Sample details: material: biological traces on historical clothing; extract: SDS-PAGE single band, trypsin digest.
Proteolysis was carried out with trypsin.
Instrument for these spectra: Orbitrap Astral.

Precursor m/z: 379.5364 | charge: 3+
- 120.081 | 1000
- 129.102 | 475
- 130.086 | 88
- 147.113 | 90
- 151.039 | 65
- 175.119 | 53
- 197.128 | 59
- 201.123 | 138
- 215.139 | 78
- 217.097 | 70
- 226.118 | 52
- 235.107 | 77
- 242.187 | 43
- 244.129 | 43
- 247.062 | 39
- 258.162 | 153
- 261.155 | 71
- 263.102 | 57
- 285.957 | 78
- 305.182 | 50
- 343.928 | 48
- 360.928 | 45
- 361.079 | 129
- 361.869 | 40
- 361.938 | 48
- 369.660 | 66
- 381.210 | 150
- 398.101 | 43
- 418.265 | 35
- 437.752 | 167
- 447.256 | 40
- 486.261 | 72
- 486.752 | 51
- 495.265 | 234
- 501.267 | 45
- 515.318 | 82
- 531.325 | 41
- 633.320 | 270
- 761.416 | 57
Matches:
1. FDLKGESVNK, 99%
Modified residues: none; Elemental formula: C50H81N13O17; Monoisotopic mass: 1135.5873 Da; Precursor mass error: +0.0 ppm; Matched intensity: 66%; Bonds covered: 7 of 9; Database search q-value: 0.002; Neutral mass: 1135.587 Da; Residues the ladder does not order: G5-E6, S7-V8
Assigned peaks: 120.08: imm(F); 129.10: y(1)-H2O; 633.32: y(6); 495.27: y(9) 2+; 437.75: y(8) 2+; 381.21: y(7) 2+; 147.11: y(1); 130.09: y(1)-NH3; 235.11: a(2); 486.26: y(9)-H2O 2+; 261.16: y(2); 761.42: y(7); 263.10: b(2); 244.13: y(2)-NH3; 242.19: internal-LK; 447.26: y(4)